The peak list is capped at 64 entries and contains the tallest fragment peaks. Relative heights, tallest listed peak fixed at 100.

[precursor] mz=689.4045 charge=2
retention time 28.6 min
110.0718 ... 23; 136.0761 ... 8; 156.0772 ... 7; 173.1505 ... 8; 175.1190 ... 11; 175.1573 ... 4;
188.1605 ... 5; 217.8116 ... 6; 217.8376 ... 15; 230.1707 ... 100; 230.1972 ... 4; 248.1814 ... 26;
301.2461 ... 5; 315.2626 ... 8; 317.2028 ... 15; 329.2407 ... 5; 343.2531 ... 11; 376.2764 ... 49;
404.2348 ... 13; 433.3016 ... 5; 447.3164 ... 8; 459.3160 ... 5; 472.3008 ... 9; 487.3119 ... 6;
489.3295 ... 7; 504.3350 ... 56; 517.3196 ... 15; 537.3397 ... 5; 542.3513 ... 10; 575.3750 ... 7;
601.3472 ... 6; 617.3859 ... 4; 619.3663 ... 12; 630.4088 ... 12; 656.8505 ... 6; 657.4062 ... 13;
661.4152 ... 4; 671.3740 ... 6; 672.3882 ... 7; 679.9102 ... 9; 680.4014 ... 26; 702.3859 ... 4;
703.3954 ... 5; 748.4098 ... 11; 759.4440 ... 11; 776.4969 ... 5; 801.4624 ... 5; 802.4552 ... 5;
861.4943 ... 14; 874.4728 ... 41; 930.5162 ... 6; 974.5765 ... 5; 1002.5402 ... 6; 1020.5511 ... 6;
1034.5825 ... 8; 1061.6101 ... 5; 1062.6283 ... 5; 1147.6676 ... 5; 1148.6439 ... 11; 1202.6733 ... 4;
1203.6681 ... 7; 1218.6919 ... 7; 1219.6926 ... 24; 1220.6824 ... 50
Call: (tmt)-SSILEDQK(tmt) (secure)
PTMs: a TMT 6/10/11-plex tag on the N-terminus and a TMT 6/10/11-plex tag on K8 | Elemental formula: C54[13C]8H106N12[15N]2O20 | Matched intensity: 51% | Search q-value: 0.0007 | Species: Rattus norvegicus | Observed mass: 1376.794 Da | Specificity: one end was not made by the enzyme
What each peak is: 230.1707: intact tag, 317.2028: b1, 376.2764: y1, 404.2348: b2, 487.3119: y2-NH3, 489.3295: a3, 504.3350: y2, 517.3196: b3, 601.3472: y3-H2O, 619.3663: y3, 630.4088: b4, 680.4014: precursor-H2O^2, 748.4098: y4, 759.4440: b5, 861.4943: y5, 874.4728: b6, 974.5765: y6, 1002.5402: b7, 1061.6101: y7

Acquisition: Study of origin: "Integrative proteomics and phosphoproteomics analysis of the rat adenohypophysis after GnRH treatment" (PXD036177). The sample derives from Rattus norvegicus. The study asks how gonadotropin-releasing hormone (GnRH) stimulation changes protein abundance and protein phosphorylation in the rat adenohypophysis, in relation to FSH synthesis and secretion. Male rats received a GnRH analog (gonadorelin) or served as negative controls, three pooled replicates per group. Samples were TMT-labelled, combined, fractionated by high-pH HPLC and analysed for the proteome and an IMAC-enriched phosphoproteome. Experimental condition: material: adenohypophysis; multiplexed conditions: negative control and GnRH (gonadorelin) treated. The sample was digested using trypsin. For these measurements the instrument was Q Exactive HF and fragmentation was done by HCD.